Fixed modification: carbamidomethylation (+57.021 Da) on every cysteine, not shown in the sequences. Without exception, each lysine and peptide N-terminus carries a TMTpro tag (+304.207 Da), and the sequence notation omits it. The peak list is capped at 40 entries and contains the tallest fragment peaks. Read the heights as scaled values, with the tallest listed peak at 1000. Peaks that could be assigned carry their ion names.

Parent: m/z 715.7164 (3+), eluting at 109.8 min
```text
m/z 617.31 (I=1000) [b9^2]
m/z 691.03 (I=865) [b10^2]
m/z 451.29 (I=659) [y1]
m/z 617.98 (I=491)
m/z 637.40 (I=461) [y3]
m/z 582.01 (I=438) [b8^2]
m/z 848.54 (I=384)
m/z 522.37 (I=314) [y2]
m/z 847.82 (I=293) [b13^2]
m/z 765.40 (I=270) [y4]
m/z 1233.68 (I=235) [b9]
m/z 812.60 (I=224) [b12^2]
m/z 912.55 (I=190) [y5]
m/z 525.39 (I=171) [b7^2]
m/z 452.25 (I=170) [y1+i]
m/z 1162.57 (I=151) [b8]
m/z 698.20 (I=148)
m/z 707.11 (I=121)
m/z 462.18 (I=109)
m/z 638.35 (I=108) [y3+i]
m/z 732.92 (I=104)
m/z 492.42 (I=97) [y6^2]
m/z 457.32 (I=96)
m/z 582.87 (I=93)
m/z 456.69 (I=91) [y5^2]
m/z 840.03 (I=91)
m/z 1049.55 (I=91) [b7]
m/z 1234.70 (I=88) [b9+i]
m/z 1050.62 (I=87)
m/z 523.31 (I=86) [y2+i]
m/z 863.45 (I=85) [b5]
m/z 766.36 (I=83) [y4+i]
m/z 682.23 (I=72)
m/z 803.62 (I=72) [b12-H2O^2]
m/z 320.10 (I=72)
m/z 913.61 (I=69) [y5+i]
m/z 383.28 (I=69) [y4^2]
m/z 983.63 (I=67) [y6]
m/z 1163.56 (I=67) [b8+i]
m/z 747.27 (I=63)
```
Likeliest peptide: TAEEQGELAFQDAK
Assignment confidence: confident
Formula: C81[13C]14H151N19[15N]4O32
Theoretical neutral mass: 2144.1247 Da
Error: +1.3 ppm
Share of listed intensity explained: 77%
Backbone bonds with an ion: 8 of 13
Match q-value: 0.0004
Species: Homo sapiens
Observed mass: 2144.127 Da
Stretches of unproven order: T1-Q5, G6-E7

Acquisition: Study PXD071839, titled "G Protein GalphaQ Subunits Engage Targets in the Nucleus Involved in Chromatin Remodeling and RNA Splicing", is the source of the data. The sample was prepared from Homo sapiens. Protein digestion was performed with trypsin. Mass spectrometer Orbitrap Fusion, fragmentation CID. MS2 resolution: low (0.5 m/z tolerance).